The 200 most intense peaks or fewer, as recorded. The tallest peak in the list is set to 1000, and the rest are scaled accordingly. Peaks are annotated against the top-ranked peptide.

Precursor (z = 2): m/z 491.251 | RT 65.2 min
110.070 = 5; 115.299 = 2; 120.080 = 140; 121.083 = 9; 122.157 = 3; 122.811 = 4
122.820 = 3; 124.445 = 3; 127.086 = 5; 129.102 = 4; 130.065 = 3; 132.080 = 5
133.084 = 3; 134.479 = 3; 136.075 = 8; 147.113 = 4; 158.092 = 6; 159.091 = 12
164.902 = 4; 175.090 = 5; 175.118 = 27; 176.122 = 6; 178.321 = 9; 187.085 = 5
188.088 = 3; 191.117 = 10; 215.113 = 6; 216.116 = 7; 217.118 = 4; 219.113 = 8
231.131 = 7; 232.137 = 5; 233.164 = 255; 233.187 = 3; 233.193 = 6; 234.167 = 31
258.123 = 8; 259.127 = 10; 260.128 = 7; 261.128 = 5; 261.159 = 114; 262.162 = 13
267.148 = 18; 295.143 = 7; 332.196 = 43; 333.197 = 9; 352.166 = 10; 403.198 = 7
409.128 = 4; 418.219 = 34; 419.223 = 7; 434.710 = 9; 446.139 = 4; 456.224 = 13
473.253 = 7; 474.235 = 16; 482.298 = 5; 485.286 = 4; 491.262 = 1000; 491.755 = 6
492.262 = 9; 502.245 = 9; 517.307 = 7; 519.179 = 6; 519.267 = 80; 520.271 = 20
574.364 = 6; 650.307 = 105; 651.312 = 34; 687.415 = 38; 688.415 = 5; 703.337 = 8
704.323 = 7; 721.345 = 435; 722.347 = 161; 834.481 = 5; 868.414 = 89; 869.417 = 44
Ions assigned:
* 175.118 = y1 +R
* 418.219 = y3 +GW
* 519.267 = y4 +T
* 650.307 = y5 +M
* 721.345 = y6 +A
* 868.414 = y7 +F
* 434.710 = y7^2
* 261.159 = b2 +LF
* 332.196 = b3 +A
* 158.092 = y1-NH3
* 502.245 = y4-NH3
* 703.337 = y6-H2O
* 704.323 = y6-NH3
* 352.166 = y6-H2O^2
* 233.164 = a2
* 191.117 = FA-CO internal
* 219.113 = FA internal
* 120.080 = immonium F
* 159.091 = immonium W
* 121.083 = immonium F iso1
* 176.122 = y1 iso1
* 234.167 = a2 iso1
* 262.162 = b2 iso1
* 333.197 = b3 iso1
* 419.223 = y3 iso1
* 520.271 = y4 iso1
* 651.312 = y5 iso1
* 722.347 = y6 iso1
* 869.417 = y7 iso1
Match: LFAMTGWR (confidence 0.99)
Chemical formula: C46H68N12O10S
Matched intensity: 57%
Backbone bonds with an ion: 6 of 7
Measured neutral mass: 980.487 Da
Residues whose order the peaks leave open: G6-W7

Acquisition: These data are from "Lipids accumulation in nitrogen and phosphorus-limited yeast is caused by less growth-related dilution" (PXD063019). Species in the dataset: Yarrowia lipolytica and Rhodotorula toruloides. The sample: strain: IFO0880; material: cells; method: label-free data-dependent acquisition, Orbitrap Fusion Lumos. The peptides come from proteins digested with trypsin. Fragmentation used: HCD.